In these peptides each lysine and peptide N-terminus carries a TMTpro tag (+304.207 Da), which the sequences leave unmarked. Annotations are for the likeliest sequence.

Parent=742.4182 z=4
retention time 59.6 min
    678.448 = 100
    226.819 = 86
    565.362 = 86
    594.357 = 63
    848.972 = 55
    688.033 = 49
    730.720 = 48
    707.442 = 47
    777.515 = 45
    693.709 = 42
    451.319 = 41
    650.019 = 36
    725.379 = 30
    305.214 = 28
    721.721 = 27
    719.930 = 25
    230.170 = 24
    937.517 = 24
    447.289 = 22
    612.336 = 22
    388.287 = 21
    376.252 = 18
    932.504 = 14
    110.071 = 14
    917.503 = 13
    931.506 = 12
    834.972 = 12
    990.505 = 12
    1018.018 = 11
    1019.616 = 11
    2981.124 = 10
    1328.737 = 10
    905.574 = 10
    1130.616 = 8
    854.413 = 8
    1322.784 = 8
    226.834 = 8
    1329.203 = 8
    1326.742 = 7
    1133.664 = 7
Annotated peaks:
mz,ion
110.07,immonium H
305.21,tag ion
376.25,b1
447.29,b2
451.32,y1
565.36,y2
594.36,b3
650.02,b12^3
678.45,y3
688.03,b13^3
707.44,b4
719.93,b8^2
721.72,y13^3
730.72,b14^3
777.52,y4
848.97,b10^2
905.57,y5
917.50,b11^2
990.51,int(PSKDEE)
1019.62,y6
1130.62,y14^2
1133.66,y7
Rank 1: AAFIPSKDEEHNNQVLNK - firm, 99%
Chemical formula: C113[13C]21H215N29[15N]6O39 | Calculated monoisotopic mass: 2965.6443 Da | Share of listed intensity explained: 68% | Bond coverage: 14 of 17 | Measured neutral mass: 2965.644 Da | Termini: one end was not made by the enzyme | Order not shown by the fragments: S6-D8

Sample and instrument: The enzyme used for digestion was trypsin. These spectra were measured on Orbitrap Fusion Lumos.